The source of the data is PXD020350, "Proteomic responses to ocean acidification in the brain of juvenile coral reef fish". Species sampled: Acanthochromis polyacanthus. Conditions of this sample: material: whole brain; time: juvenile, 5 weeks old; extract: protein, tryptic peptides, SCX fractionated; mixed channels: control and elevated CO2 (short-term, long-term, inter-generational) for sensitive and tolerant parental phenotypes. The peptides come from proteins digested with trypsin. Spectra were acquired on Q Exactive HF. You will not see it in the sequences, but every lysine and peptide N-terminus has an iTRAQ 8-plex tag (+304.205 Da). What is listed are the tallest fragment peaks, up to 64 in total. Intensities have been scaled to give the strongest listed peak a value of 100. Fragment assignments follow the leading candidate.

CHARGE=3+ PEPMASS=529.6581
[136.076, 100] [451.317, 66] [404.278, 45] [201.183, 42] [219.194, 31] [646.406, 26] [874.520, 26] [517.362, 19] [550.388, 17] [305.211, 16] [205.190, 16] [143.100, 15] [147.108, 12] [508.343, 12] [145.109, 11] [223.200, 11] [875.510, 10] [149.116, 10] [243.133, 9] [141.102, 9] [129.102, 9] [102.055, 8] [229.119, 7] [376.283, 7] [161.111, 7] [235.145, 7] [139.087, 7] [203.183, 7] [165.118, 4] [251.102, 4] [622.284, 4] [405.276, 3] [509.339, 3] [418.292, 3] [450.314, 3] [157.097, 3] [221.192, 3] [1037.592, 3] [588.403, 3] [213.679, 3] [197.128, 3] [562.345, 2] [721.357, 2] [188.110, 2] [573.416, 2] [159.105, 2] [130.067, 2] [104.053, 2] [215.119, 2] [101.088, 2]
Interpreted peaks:
y1 +K 451.317
y2 +V 550.388
b1 +V 404.278
b2 +L 517.362
b3 +E 646.406
b5 +LD 874.520
b6 +Y 1037.592
a1 376.283
int(LD) 229.119
int(LE) 243.133
imm(E) 102.055
imm(Y) 136.076
cleaved tag 305.211
Possible sequences:
  VLELDYVK - 99%
Elemental formula: C60[13C]14H123N15[15N]2O20
Calculated mass: 1585.9541 Da
Precursor mass error: -1.0 ppm
Protein: Protein phosphatase 2, regulatory subunit A, beta a (A0A3Q1FN29)
Protein's organism: Acanthochromis polyacanthus
Neutral mass: 1585.952 Da
Order not fixed by the main ion series: L4-D5